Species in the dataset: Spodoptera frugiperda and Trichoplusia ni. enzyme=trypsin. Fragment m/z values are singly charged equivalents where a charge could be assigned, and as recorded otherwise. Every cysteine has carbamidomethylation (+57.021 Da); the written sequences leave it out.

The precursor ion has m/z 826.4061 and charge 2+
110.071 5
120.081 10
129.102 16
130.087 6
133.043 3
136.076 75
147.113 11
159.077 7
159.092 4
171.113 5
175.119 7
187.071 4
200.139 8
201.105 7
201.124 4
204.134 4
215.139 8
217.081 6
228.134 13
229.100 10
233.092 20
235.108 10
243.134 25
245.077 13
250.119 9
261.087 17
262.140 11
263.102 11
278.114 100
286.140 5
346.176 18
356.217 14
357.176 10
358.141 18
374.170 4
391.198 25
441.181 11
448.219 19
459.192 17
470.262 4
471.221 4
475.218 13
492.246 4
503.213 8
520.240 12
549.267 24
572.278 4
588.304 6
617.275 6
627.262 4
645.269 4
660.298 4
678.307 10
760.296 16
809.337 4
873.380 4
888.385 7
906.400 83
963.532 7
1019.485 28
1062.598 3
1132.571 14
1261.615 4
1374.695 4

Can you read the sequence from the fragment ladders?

Neutral mass 1650.798 Da (precursor m/z 826.4061, 2+).

y ions: C-terminus first, starting mass water plus a proton (19.018):
y1 147.113: +128.095 = K
y2 262.140: +115.027 = D
y3 448.219: +186.079 = W
y4 549.267: +101.048 = T
y5 678.307: +129.040 = E
y7 906.400: +228.093 = possibly D + L/I, or E + V, or M + P, or N + N
y8 1019.485: +113.085 = L/I
y9 1132.571: +113.086 = L/I
y10 1261.615: +129.044 = E
y11 1374.695: +113.080 = L/I
The last y ion falls 277.11 short of MH+, which corresponds to possibly N + Y

b series | from N-terminus | start H+ (1.007):
b2 278.114: +277.107 = possibly N + Y
b3 391.198: +113.084 = L/I
b4 520.240: +129.042 = E

Result: [gap 277.107]LELL[gap 228.093]ETWDK, incomplete where a mass is shown. Mass does not tell L from I, so L stands for either.

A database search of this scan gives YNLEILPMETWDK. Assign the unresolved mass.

277.107 Da is YN, whose residues add up to 277.106.
228.093 Da is PM, whose residues add up to 228.093.
Calculated mass 1650.796 Da; observed 1650.798 Da.

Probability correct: 0.99
Interpreted peaks:
mz,ion
278.114,b2
906.400,y7
136.076,Y immonium
1019.485,y8
243.134,int LE
391.198,b3
549.267,y4
448.219,y3
358.141,int PME
261.087,b2-NH3
459.192,int PMET
129.102,y1-H2O
760.296,int PMETWD
356.217,int LEI
1132.571,y9
228.134,int NL
520.240,b4
262.140,y2
147.113,y1
229.100,int PM
678.307,y5
357.176,int NLE
250.119,a2
503.213,b4-NH3
215.139,int LE-CO
200.139,int NL-CO
888.385,y7-H2O
201.105,int PM-CO
130.087,y1-NH3
1374.695,y11
374.170,b3-NH3
159.092,W immonium
1261.615,y10
660.298,y5-H2O
470.262,int NLEI
645.269,int PMETW
492.246,a4